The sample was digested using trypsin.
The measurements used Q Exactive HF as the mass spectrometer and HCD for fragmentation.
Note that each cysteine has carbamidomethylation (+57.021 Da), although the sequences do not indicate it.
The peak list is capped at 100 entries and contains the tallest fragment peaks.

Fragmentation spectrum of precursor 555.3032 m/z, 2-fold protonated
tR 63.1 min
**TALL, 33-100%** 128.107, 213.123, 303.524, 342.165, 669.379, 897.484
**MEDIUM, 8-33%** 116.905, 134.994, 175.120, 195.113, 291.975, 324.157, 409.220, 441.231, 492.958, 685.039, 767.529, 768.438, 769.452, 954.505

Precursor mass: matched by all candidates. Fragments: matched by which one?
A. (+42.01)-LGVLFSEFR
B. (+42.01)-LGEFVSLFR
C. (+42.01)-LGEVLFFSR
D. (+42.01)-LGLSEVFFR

Option C. Matched b and y ion counts: 4 for A, 6 for B, 9 for C and 4 for D.

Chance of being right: 90%
Marked peaks:
- 128.11: a1
- 175.12: y1
- 195.11: b2-H2O
- 213.12: b2
- 324.16: b3-H2O
- 342.17: b3
- 409.22: y3
- 441.23: b4
- 669.38: y5
- 768.44: y6
- 897.48: y7
- 954.51: y8